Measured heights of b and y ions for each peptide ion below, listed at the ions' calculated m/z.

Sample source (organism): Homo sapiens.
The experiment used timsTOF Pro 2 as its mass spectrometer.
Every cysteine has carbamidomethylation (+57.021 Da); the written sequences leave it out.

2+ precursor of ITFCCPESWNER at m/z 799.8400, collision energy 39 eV
- 418.204 (78) y(3)
- 522.238 (71) b(4)
- 604.284 (45) y(4)
- 691.316 (48) y(5)
- 908.364 (45) b(7)
- 917.411 (100) y(7)
- 1077.442 (25) y(8)
- 1237.472 (24) y(9)
- 1384.541 (25) y(10)

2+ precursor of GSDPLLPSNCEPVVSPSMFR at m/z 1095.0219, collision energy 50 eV
- 357.140 (22) b(4)
- 470.225 (36) b(5)
- 583.309 (100) b(6)
- 637.313 (13) y(5)
- 680.361 (27) b(7)
- 724.345 (23) y(6)
- 823.413 (18) y(7)
- 1019.534 (17) y(9)
- 1041.467 (8) b(10)
- 1148.577 (11) y(10)
- 1170.510 (12) b(11)
- 1366.631 (19) b(13)
- 1509.682 (7) y(13)
- 1606.735 (2) y(14)

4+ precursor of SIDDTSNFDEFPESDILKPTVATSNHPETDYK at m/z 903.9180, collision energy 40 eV
- 310.176 (39) y(2)
- 316.150 (51) b(3)
- 431.177 (33) b(4)
- 526.251 (47) y(4)
- 532.225 (41) b(5)
- 619.257 (20) b(6)
- 733.300 (49) b(7)
- 752.346 (40) y(6)
- 780.370 (48) y(14)²⁺
- 844.418 (34) y(15)²⁺
- 880.368 (14) b(8)
- 900.960 (63) y(16)²⁺
- 1015.015 (100) y(18)²⁺
- 1171.579 (35) y(21)²⁺
- 1245.113 (38) y(22)²⁺
- 1271.506 (24) b(11)
- 1309.635 (9) y(23)²⁺

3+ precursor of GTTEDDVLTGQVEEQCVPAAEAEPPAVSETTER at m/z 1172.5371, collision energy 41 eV
- 543.775 (100) y(10)²⁺
- 619.221 (38) b(6)
- 643.815 (50) y(12)²⁺
- 718.289 (37) b(7)
- 722.332 (36) y(6)
- 743.855 (42) y(14)²⁺
- 821.400 (18) y(7)
- 827.900 (61) y(16)²⁺
- 831.373 (65) b(8)
- 932.421 (37) b(9)
- 957.449 (44) y(18)²⁺
- 989.490 (14) y(9)
- 1021.478 (61) y(19)²⁺
- 1086.543 (25) y(10)
- 1117.501 (65) b(11)
- 1215.585 (60) y(11)
- 1216.569 (22) b(12)
- 1286.622 (31) y(12)
- 1343.119 (44) y(25)²⁺
- 1345.612 (13) b(13)
- 1654.792 (11) y(16)

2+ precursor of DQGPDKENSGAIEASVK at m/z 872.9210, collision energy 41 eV
- 333.213 (90) y(3)
- 533.293 (100) y(5)
- 646.377 (21) y(6)
- 774.436 (41) y(8)
- 884.374 (41) b(8)
- 971.406 (50) b(9)
- 975.511 (54) y(10)
- 1028.428 (58) b(10)
- 1212.549 (51) b(12)
- 1412.629 (28) b(14)

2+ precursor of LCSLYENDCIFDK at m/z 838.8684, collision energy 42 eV
- 262.140 (38) y(2)
- 274.122 (22) b(2)
- 361.154 (81) b(3)
- 409.208 (47) y(3)
- 474.238 (38) b(4)
- 522.292 (42) y(4)
- 637.301 (21) b(5)
- 682.323 (22) y(5)
- 766.344 (5) b(6)
- 797.350 (30) y(6)
- 880.387 (14) b(7)
- 911.393 (67) y(7)
- 995.414 (15) b(8)
- 1040.435 (100) y(8)
- 1155.445 (21) b(9)
- 1203.499 (58) y(9)
- 1268.529 (11) b(10)
- 1316.583 (20) y(10)
- 1403.615 (19) y(11)
- 1563.645 (9) y(12)

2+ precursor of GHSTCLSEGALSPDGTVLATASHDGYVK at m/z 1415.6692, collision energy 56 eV
- 466.266 (100) y(4)
- 581.293 (53) y(5)
- 656.282 (40) b(6)
- 718.352 (62) y(6)
- 977.469 (38) y(9)
- 1200.531 (88) b(12)

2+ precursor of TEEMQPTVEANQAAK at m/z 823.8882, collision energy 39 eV
- 360.140 (18) b(3)
- 417.246 (76) y(4)
- 602.326 (100) y(6)
- 619.239 (52) b(5)
- 731.368 (50) y(7)
- 1028.537 (21) y(10)

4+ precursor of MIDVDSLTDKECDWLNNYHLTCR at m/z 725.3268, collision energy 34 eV
- 245.132 (100) b(2)
- 343.674 (40) y(5)²⁺
- 360.159 (46) b(3)
- 436.197 (33) y(3)
- 459.227 (76) b(4)
- 482.227 (42) y(7)²⁺
- 539.248 (55) y(8)²⁺
- 549.281 (38) y(4)
- 574.254 (45) b(5)
- 661.286 (80) b(6)
- 686.340 (60) y(5)
- 688.830 (77) y(10)²⁺
- 746.344 (83) y(11)²⁺
- 774.370 (45) b(7)
- 826.359 (44) y(12)²⁺
- 849.404 (44) y(6)
- 963.447 (21) y(7)
- 1012.441 (60) y(15)²⁺
- 1062.965 (69) y(16)²⁺
- 1077.489 (17) y(8)
- 1190.573 (16) y(9)
- 1220.536 (67) y(19)²⁺

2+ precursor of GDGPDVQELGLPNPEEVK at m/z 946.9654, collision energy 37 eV
- 541.225 (46) b(6)
- 812.415 (100) y(7)
- 911.411 (75) b(9)
- 925.499 (42) y(8)
- 968.432 (54) b(10)
- 982.520 (97) y(9)

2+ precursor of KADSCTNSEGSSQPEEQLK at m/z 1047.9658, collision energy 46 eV
- 743.393 (100) y(6)
- 777.320 (56) b(7)
- 993.394 (89) b(9)
- 1102.537 (38) y(10)
- 1137.448 (37) b(11)